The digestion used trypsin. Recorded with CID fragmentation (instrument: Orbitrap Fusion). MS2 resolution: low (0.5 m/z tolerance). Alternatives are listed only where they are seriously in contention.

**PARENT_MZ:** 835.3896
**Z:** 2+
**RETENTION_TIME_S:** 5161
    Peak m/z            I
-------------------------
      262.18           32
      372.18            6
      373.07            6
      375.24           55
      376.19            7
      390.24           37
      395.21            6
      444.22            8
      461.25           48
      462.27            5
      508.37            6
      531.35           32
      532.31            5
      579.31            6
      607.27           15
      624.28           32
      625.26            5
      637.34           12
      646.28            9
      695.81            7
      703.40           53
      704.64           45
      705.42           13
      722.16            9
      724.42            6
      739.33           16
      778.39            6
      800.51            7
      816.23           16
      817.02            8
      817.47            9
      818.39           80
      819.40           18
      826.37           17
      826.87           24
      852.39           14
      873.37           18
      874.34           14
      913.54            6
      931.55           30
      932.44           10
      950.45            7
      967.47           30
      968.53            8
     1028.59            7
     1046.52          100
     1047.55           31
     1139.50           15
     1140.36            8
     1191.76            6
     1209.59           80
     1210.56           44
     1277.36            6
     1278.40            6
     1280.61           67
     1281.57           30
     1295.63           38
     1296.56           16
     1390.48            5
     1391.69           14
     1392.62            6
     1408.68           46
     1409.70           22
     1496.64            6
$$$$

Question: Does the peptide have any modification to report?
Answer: Modifications to report: none.

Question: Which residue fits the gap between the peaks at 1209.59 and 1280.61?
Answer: The gap equals 71.02 and corresponds to alanine (A), which has a residue mass of 71.04.

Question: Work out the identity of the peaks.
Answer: 262.18 [y2 or b2], 372.18 [b3-H2O], 375.24 [y3], 376.19 [y3 isotope], 390.24 [b3], 444.22 [b4-NH3], 461.25 [b4], 462.27 [b4 isotope], 531.35 [y5], 532.31 [y5 isotope], 607.27 [b5-NH3], 624.28 [b5], 625.26 [b5 isotope], 646.28 [y6], 695.81 [y13-H2O++], 703.40 [y7], 722.16 [b6-NH3], 739.33 [b6], 778.39 [y14++], 800.51 [y8-H2O], 818.39 [y8], 819.40 [y8 isotope], 826.37 [precursor-H2O++], 852.39 [b7], 913.54 [y9-H2O], 931.55 [y9], 932.44 [y9 isotope], 950.45 [b8-NH3], 967.47 [b8], 968.53 [b8 isotope], 1028.59 [y10-H2O], 1046.52 [y10], 1047.55 [y10 isotope], 1139.50 [b10], 1140.36 [b10 isotope], 1209.59 [y11], 1210.56 [y11 isotope], 1280.61 [y12], 1281.57 [y12 isotope], 1295.63 [b12], 1296.56 [b12 isotope], 1391.69 [b13-NH3 or y13-NH3], 1408.68 [y13], 1409.70 [y13 isotope]

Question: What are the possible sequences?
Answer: NFQAYDLDGDGVISR, very strong, 99%